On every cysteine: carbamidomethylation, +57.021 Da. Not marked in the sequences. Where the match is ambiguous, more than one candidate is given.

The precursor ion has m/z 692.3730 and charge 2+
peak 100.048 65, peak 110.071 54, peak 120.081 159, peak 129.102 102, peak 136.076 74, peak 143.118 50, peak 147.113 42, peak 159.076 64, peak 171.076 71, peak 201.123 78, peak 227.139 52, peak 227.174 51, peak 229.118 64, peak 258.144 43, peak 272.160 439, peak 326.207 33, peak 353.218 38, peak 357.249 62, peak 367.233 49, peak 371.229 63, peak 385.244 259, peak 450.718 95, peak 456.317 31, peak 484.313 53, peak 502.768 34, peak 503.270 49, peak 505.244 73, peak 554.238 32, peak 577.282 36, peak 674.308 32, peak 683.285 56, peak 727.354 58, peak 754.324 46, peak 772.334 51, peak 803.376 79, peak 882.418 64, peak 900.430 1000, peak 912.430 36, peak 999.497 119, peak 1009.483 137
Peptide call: SALLVPPETEEAK, 99%
PTMs: none
Formula: C61H102N14O22
Theoretical neutral mass: 1382.7293 Da
Share of listed intensity explained: 67%
Bonds covered: 7 of 12
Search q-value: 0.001
From protein: Apolipoprotein B-100 (APOB, P04114)
Organism: Homo sapiens
Observed mass: 1382.731 Da
Termini: one end was not made by the enzyme
Order not shown by the fragments: S1-A2, P7-E8, T9-A12
Annotated peaks:
* 147.113 = y1
* 577.282 = y5
* 803.376 = y7
* 900.430 = y8
* 450.718 = y8^2+
* 999.497 = y9
* 159.076 = b2
* 272.160 = b3
* 385.244 = b4
* 484.313 = b5
* 129.102 = y1-H2O
* 201.123 = y2-NH3
* 882.418 = y8-H2O
* 367.233 = b4-H2O
* 357.249 = a4
* 456.317 = a5
* 227.174 = int(LL)
* 683.285 = int(PPETEE)

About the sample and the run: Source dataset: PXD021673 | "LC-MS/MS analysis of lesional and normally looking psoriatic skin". Species sampled: Homo sapiens. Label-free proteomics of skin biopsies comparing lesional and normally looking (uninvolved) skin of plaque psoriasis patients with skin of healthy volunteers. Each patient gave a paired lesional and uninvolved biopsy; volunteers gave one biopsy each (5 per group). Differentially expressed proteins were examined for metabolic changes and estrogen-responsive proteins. Experimental condition: material: healthy skin; clinical group: healthy volunteer. Digestion protease: trypsin. The measurements used Q Exactive as the mass spectrometer and HCD for fragmentation.